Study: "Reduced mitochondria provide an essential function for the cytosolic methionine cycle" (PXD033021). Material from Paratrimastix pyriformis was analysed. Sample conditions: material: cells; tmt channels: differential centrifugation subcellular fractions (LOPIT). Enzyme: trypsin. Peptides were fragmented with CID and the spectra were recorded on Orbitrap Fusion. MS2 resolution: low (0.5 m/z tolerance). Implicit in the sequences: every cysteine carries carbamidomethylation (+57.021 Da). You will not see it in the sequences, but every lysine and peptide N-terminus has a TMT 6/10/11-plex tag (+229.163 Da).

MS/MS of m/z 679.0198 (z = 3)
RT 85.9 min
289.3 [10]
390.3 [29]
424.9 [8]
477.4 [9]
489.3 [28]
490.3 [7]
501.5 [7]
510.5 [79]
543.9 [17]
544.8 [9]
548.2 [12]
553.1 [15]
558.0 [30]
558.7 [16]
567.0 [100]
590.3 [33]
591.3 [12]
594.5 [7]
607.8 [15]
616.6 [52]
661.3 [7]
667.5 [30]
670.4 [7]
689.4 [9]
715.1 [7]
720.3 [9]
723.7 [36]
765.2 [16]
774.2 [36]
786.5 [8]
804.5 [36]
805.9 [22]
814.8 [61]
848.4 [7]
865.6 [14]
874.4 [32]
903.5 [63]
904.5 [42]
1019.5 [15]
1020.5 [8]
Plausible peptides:
1. CTTGAGANGIVDVTVTNR: very high, 99%
Molecular formula: C80[13C]4H144N25[15N]O30S
Calculated mass: 2034.0367 Da
Error: +0.4 ppm
Explained intensity: 75%
Backbone bonds with an ion: 9 of 17
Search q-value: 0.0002
Order not fixed by the main ion series: C1-A5, G6-A7, N8-G9, V15-T16, N17-R18
Fragment matches: 289.3 [y_2] | 390.3 [y_3 or b_1] | 424.9 [b_7^2] | 489.3 [y_4] | 490.3 [y_4 iso1] | 501.5 [b_9-H2O^2] | 510.5 [b_9^2] | 558.0 [b_10-H2O^2] | 567.0 [b_10^2] | 590.3 [y_5] | 591.3 [y_5 iso1] | 594.5 [y_11^2] | 607.8 [b_11-H2O^2 or b_11-NH3^2] | 616.6 [b_11^2] | 689.4 [y_6] | 720.3 [b_5] | 723.7 [b_13^2] | 774.2 [b_14^2] | 786.5 [y_7-H2O] | 804.5 [y_7] | 848.4 [b_7] | 874.4 [b_16^2] | 903.5 [y_8] | 904.5 [y_8 iso1] | 1019.5 [b_9] | 1020.5 [b_9 iso1]